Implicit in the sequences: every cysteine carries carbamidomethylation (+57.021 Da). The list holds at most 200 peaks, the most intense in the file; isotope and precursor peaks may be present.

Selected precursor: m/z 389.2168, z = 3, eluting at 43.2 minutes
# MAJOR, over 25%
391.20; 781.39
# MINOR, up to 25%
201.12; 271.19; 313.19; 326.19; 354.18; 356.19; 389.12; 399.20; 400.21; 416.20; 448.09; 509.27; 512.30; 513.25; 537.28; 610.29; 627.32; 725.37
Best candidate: TAVIGPDLSHR 90%
Modifications: none; Elemental formula: C50H84N16O16; Monoisotopic mass: 1164.6251 Da; Precursor error: +3.0 ppm; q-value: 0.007; Neutral mass: 1164.629 Da
Fragment ions: 512.30 y4, 627.32 y5, 781.39 y7, 391.20 y7^2+, 610.29 y5-NH3, 354.18 y6-NH3^2+, 201.12 LS internal

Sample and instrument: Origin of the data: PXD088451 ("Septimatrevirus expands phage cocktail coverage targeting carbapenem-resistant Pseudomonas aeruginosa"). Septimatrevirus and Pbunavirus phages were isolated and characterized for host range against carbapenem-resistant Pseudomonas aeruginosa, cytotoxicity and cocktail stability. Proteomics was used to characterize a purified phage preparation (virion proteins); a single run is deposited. Digestion enzyme: trypsin. Instrument used: timsTOF HT.